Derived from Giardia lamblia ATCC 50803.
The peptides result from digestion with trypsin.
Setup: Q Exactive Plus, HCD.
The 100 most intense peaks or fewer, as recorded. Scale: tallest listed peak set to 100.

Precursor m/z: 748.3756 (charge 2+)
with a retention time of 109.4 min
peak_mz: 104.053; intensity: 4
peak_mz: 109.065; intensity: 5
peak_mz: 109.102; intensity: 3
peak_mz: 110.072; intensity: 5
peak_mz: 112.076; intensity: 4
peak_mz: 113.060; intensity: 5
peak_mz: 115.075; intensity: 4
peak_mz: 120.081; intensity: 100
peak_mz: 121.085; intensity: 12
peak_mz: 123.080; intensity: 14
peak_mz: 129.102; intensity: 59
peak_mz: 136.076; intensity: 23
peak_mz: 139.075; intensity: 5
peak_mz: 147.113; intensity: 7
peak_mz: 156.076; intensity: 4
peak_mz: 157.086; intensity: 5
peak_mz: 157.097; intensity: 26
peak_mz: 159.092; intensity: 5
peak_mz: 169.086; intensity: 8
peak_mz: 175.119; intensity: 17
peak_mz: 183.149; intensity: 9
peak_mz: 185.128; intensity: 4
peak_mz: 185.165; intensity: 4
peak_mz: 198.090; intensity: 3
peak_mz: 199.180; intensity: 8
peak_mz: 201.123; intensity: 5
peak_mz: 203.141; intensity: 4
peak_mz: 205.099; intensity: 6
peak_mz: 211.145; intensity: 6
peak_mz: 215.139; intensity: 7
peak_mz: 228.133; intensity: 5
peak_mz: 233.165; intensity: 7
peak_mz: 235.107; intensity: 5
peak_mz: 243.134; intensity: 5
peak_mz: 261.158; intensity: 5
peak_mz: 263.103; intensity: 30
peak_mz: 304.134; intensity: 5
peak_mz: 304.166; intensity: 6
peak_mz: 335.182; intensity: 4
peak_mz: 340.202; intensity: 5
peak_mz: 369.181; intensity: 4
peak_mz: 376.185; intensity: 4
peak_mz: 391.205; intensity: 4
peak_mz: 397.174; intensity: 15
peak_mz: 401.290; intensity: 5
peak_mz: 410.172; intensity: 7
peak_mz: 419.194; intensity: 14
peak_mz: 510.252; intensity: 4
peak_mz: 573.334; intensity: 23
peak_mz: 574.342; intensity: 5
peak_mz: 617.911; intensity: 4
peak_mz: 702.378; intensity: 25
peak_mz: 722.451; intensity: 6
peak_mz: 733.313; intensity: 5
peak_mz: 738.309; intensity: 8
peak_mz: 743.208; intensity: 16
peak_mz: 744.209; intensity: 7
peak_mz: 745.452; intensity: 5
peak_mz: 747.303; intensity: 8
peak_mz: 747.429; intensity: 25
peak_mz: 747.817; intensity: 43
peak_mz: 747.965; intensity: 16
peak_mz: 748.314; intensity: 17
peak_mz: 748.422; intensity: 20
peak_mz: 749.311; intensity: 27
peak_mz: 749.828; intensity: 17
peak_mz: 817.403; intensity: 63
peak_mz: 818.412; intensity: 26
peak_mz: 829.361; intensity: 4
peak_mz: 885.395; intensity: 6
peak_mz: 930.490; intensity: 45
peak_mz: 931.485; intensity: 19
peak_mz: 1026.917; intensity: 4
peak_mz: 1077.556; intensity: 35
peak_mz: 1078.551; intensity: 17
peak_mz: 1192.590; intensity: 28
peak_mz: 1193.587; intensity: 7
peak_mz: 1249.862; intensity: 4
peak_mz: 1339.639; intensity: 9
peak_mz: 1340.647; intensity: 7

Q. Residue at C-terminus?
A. Arginine, symbol R.

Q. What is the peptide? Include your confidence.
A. GVFDFIDEGDLIR
Confidence: 99%

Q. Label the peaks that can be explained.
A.
* 120.081 = F immonium
* 121.085 = F immonium iso1
* 129.102 = a2
* 157.097 = b2
* 175.119 = y1
* 233.165 = internal FI-CO
* 235.107 = internal FD-CO
* 261.158 = internal FI
* 263.103 = internal FD
* 304.166 = b3
* 376.185 = internal DFI
* 401.290 = y3
* 410.172 = internal FDF
* 419.194 = b4
* 573.334 = y5
* 574.342 = y5 iso1
* 702.378 = y6
* 817.403 = y7
* 818.412 = y7 iso1
* 930.490 = y8
* 1077.556 = y9
* 1078.551 = y9 iso1
* 1192.590 = y10
* 1193.587 = y10 iso1
* 1339.639 = y11
* 1340.647 = y11 iso1

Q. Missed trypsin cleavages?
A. Count: 0.

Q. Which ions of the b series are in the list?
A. b2, b3 and b4.

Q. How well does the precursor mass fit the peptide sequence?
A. Computed m/z 748.3750, giving +0.8 ppm error.